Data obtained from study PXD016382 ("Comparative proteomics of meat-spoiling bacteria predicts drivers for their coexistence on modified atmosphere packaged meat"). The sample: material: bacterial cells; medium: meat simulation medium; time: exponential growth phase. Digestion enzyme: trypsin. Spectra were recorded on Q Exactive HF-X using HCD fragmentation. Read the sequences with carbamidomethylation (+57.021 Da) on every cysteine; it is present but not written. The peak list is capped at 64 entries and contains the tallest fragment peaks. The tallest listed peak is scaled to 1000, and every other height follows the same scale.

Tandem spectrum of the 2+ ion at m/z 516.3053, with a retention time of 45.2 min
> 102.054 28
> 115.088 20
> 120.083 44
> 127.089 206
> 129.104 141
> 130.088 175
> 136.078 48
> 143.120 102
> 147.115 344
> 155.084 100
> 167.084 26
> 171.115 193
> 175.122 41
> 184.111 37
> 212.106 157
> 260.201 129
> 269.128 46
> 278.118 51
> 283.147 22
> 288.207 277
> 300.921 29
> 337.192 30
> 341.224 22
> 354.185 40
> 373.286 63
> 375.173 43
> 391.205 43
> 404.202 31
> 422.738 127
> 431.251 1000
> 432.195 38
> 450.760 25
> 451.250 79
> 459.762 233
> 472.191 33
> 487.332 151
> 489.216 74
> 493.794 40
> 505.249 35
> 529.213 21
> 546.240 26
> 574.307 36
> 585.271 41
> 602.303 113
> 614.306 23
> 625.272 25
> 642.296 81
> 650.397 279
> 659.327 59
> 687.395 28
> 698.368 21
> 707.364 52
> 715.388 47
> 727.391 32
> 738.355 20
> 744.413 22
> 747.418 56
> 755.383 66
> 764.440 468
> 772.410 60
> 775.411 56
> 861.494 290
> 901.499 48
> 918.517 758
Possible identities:
* IGPNYNLLK	very high, 99%
Modifications: none
Molecular formula: C48H78N12O13
Error: +14.4 ppm
Explained intensity: 85%
Backbone bonds with an ion: 8 of 8
Observed mass: 1030.596 Da
Ions assigned:
- y(1), 147.115
- y(2), 260.201
- y(3), 373.286
- y(4), 487.332
- y(5), 650.397
- y(6), 764.440
- y(7), 861.494
- y(7)++, 431.251
- y(8), 918.517
- y(8)++, 459.762
- b(2), 171.115
- b(6), 659.327
- b(7), 772.410
- y(1)-H2O, 129.104
- y(1)-NH3, 130.088
- y(6)-NH3, 747.418
- y(7)-NH3++, 422.738
- y(8)-NH3, 901.499
- y(8)-NH3++, 451.250
- b(6)-NH3, 642.296
- b(7)-NH3, 755.383
- a(2), 143.120
- a(7), 744.413
- int(GP-CO), 127.089
- int(GP), 155.084
- int(PN-CO), 184.111
- int(PN), 212.106
- int(GPN), 269.128
- int(NY), 278.118
- int(NLL), 341.224
- int(PNY), 375.173
- int(YNL), 391.205
- int(GPNY), 432.195
- int(PNYN), 489.216
- int(NYNL), 505.249
- int(PNYNL), 602.303
- int(PNYNLL), 715.388
- Y immonium, 136.078